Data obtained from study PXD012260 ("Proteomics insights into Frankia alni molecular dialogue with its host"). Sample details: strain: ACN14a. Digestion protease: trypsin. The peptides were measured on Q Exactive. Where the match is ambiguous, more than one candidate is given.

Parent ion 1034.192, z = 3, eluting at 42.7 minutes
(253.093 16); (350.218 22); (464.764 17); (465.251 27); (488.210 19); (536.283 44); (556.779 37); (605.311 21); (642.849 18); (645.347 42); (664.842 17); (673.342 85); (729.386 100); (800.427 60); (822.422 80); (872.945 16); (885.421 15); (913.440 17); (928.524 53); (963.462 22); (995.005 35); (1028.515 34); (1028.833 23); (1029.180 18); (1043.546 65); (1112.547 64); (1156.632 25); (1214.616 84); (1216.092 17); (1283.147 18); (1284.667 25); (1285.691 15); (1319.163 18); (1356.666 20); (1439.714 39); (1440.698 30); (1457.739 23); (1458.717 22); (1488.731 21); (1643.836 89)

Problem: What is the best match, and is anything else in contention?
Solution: VLHDAHPDLNPFTPFDQIDKAPEEKAR
Posterior probability: 0.99

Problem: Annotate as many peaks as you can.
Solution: 253.093 = internal HD, 350.218 = b3, 464.764 = y8++, 465.251 = b4, 488.210 = internal PFDQ, 536.283 = b5, 556.779 = b10++, 605.311 = b11++, 642.849 = y11++, 645.347 = a6, 673.342 = b6, 729.386 = y6, 800.427 = y7, 822.422 = y14++, 872.945 = y15++, 885.421 = b8, 928.524 = y8, 995.005 = y17++, 1028.515 = prec-NH3+++, 1043.546 = y9, 1112.547 = b10, 1156.632 = y10, 1214.616 = y21++, 1283.147 = y22++, 1356.666 = b12, 1439.714 = b13-H2O, 1440.698 = b13-NH3, 1643.836 = y14

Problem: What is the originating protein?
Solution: Elongation factor Tu (tuf, Q0RRS3), residues 35 to 61.